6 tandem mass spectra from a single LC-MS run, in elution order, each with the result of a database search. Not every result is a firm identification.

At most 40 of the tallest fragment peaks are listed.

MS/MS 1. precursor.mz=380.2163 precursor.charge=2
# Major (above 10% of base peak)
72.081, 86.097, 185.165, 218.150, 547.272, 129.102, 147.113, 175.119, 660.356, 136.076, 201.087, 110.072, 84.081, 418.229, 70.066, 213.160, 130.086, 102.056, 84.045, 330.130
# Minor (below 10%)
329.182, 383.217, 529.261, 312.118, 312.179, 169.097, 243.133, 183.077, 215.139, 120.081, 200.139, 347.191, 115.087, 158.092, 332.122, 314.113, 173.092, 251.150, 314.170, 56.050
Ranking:
1) VLEAEAK (0.99)
Elemental formula: C33H58N8O12; Monoisotopic mass: 758.4174 Da; Observed mass: 758.418 Da
What each peak is:
72.081	imm(V)
86.097	imm(L/I)
185.165	a2
218.150	y2
547.272	y5
129.102	y1-H2O
147.113	y1
660.356	y6
201.087	EA internal
84.081	imm(K-NH3)
418.229	y4
213.160	b2
130.086	y1-NH3
102.056	imm(E)
84.045	imm(E-H2O)
330.130	EAE internal
329.182	y3-H2O
529.261	y5-H2O
312.118	EAE-H2O internal
243.133	LE internal
183.077	EA-H2O internal
215.139	LE-CO internal
200.139	y2-H2O
347.191	y3
173.092	EA-CO internal
314.170	LEA internal

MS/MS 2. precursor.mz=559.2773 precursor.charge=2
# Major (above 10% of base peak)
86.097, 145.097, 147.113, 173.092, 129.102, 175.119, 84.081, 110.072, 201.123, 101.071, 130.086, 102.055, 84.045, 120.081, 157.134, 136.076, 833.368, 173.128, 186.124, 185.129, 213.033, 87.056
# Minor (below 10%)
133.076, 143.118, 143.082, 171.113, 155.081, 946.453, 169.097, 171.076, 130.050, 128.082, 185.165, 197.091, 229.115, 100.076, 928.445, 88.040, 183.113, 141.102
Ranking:
1) QAFHMDQLK (0.60)
Observed mass: 1116.540 Da
What each peak is:
86.097	imm(L/I)
147.113	y1
129.102	y1-H2O
84.081	imm(K-NH3)
110.072	imm(H)
101.071	a1
130.086	y1-NH3
84.045	imm(Q-NH3)
120.081	imm(F)
88.040	imm(D)

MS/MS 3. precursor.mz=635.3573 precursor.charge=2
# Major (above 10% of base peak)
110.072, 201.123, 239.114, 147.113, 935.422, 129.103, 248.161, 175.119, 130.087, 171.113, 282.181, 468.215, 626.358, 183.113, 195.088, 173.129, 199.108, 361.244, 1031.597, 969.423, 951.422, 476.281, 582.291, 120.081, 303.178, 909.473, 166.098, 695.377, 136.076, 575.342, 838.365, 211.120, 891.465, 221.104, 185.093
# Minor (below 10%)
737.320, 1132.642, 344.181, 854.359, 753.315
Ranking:
1) HTTEIIVDLTK (0.99)
Elemental formula: C56H96N14O19; Monoisotopic mass: 1268.6976 Da; Observed mass: 1268.700 Da
What each peak is:
110.072	imm(H)
239.114	b2
147.113	y1
129.103	y1-H2O
248.161	y2
130.087	y1-NH3
626.358	prec-H2O 2+
361.244	y3
1031.597	y9
476.281	y4
582.291	b5
909.473	b8
695.377	b6
575.342	y5
211.120	a2
891.465	b8-H2O
221.104	b2-H2O
1132.642	y10
344.181	TEI internal

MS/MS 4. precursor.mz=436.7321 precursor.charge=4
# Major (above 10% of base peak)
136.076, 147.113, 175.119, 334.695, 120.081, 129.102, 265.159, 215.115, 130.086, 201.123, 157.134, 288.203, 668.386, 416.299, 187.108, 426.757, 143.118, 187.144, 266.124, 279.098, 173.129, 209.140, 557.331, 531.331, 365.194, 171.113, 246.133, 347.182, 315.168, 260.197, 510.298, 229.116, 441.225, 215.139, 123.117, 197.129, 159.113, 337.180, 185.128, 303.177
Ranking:
1) YDLTNDGLAIHDIRK (0.90)
Elemental formula: C76H122N22O25; Monoisotopic mass: 1742.8951 Da; Observed mass: 1742.899 Da
What each peak is:
136.076	imm(Y)
147.113	y1
334.695	y5 2+
129.102	y1-H2O
130.086	y1-NH3
668.386	y5
416.299	y3
426.757	y7 2+
279.098	b2
531.331	y4

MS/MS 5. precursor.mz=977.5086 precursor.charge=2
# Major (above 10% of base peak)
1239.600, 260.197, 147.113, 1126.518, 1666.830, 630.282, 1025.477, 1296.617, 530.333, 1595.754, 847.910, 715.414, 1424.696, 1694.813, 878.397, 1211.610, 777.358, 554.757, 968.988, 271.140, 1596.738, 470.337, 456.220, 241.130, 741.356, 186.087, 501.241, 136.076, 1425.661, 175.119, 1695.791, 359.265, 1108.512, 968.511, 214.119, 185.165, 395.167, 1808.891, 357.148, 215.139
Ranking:
1) TRNEEFTFTLGQGNVIK (0.99)
Elemental formula: C86H136N24O28; Monoisotopic mass: 1952.9956 Da; Observed mass: 1953.003 Da
What each peak is:
1239.600	b10
260.197	y2
147.113	y1
1126.518	b9
630.282	b5
1025.477	b8
1296.617	b11
530.333	y5
1595.754	b14
847.910	b15 2+
715.414	y7
1424.696	b12
1694.813	b15
878.397	b7
1211.610	a10
777.358	b6
554.757	b9-H2O 2+
968.988	prec-NH3 2+
271.140	GNV internal
241.130	b2-NH3
741.356	b13 2+
186.087	GQ internal
501.241	b4
359.265	y3
1108.512	b9-H2O
968.511	prec-H2O 2+
214.119	NV internal
215.139	TL internal

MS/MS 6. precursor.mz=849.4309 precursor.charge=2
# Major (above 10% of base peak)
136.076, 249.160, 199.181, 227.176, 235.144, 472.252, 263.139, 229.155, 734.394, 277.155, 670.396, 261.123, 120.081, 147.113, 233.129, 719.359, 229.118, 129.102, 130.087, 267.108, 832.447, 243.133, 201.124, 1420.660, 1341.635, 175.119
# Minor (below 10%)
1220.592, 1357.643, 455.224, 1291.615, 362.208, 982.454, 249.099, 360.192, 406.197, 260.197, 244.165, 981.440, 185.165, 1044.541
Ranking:
1) YVVEVDTSAPPM[+15.9949]VFK (0.90)
Elemental formula: C78H120N16O24S; Monoisotopic mass: 1696.8382 Da; Observed mass: 1696.847 Da
What each peak is:
136.076	imm(Y)
235.144	a2
263.139	b2
734.394	y6
277.155	y2-NH3
670.396	y6-CH4SO
120.081	imm(F)
147.113	y1
129.102	y1-H2O
130.087	y1-NH3
362.208	b3
1044.541	y10-CH4SO

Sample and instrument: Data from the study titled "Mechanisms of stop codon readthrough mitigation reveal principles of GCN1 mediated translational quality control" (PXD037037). Species listed for the study: Caenorhabditis elegans and Homo sapiens. For digestion, trypsin was used. Run on Q Exactive HF, fragmented with HCD.